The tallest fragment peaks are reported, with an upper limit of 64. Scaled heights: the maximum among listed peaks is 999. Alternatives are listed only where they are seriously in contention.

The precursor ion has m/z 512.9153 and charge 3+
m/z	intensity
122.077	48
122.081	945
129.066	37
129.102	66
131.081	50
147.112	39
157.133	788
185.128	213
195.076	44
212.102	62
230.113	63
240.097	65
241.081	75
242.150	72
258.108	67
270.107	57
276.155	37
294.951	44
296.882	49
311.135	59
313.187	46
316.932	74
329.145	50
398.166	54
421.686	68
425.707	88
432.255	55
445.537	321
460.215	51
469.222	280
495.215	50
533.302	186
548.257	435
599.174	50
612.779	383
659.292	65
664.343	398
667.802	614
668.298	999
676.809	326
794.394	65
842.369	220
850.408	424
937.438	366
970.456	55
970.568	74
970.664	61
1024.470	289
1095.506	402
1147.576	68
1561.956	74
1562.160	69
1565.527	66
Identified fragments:
mz,ion
147.112,y1 +K
276.155,y2 +E
432.255,y3 +R
533.302,y4 +T
664.343,y5 +M
850.408,y7 +GE
425.707,y7++
937.438,y8 +S
469.222,y8++
1024.470,y9 +S
1095.506,y10 +A
548.257,y10++
612.779,y11++ +E
676.809,y12++ +Q
185.128,b2 +AI
313.187,b3 +Q
129.102,y1-H2O
460.215,y8-H2O++
667.802,y12-H2O++
668.298,y12-NH3++
157.133,a2
230.113,QE-CO internal
240.097,QE-H2O internal
242.150,IQ internal
258.108,QE internal
311.135,QEA-H2O internal
329.145,QEA internal
Possible sequences:
  AIQEASSGEMTREK 99%
Modified residues: none
Formula: C61H105N19O25S
Precursor error: -0.6 ppm
Matched intensity: 71%
Bonds covered: 11 of 13
Protein: Kinesin-like protein (SS50377_14652, V6LLA7)
Neutral mass: 1535.724 Da

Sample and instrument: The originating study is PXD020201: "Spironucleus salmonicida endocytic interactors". Species sampled: Spironucleus salmonicida. Experimental condition: extract: native anti-HA co-immunoprecipitation eluate. The sample was digested using trypsin. MS used: Orbitrap Fusion Lumos.